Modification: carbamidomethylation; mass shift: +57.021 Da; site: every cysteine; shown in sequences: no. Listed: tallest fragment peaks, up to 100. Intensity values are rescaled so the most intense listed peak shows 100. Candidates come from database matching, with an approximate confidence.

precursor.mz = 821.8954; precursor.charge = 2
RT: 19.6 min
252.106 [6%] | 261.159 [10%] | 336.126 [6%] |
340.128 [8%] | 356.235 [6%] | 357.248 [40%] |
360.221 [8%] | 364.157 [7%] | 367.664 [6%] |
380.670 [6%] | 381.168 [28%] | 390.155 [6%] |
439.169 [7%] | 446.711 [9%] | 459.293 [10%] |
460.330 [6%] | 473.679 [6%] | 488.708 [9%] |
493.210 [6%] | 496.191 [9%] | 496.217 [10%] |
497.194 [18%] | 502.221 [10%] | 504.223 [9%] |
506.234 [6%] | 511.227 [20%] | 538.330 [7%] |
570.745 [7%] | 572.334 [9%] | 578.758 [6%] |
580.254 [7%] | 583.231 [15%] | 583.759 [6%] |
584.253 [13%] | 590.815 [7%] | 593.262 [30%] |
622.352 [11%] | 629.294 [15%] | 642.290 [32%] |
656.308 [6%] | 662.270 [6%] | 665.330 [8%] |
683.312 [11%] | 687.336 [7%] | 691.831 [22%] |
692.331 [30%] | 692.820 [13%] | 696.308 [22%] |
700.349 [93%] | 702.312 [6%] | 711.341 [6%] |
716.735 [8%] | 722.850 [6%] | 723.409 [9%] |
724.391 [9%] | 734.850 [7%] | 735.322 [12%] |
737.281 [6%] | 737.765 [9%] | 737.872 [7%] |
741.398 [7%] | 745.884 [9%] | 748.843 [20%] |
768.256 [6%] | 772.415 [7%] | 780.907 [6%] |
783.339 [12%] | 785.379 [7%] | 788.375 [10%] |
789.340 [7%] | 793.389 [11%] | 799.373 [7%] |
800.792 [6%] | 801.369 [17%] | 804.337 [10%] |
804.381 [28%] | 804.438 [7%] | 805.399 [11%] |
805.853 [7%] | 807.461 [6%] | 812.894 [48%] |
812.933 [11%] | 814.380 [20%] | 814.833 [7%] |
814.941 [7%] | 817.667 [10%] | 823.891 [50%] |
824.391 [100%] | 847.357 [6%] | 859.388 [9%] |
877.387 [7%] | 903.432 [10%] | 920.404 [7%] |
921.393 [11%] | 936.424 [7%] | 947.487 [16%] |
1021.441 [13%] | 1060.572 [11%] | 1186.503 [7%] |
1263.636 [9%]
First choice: GWHDSISHTYVVNK, about even / GWHDSLSHTYVVNK, less likely
The I/L forms fit the peaks equally well.
Precursor neutral mass: 1641.776 Da
Fragment annotation (top candidate):
- y2, 261.159
- y3, 360.221
- b3, 381.168
- int(WHD), 439.169
- y4, 459.293
- b4, 496.191
- b9-H2O++, 502.221
- b9++, 511.227
- b5, 583.231
- b10-H2O++, 583.759
- y5, 622.352
- b11++, 642.290
- b12++, 691.831
- b12++ isotope, 692.331
- b6, 696.308
- y12++, 700.349
- y6, 723.409
- b13++, 748.843
- b7, 783.339
- y13++, 793.389
- prec-H2O++, 812.894
- b8, 920.404
- y8, 947.487
- b9, 1021.441
- y9, 1060.572

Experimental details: Sample source (organism): Flavobacterium sp. F52. Sample details: strain: DSM2064 (UW101); material: whole cells; medium: minimal A medium with xyloglucan. Protein cleavage by trypsin. Note that the instrument was Orbitrap Fusion.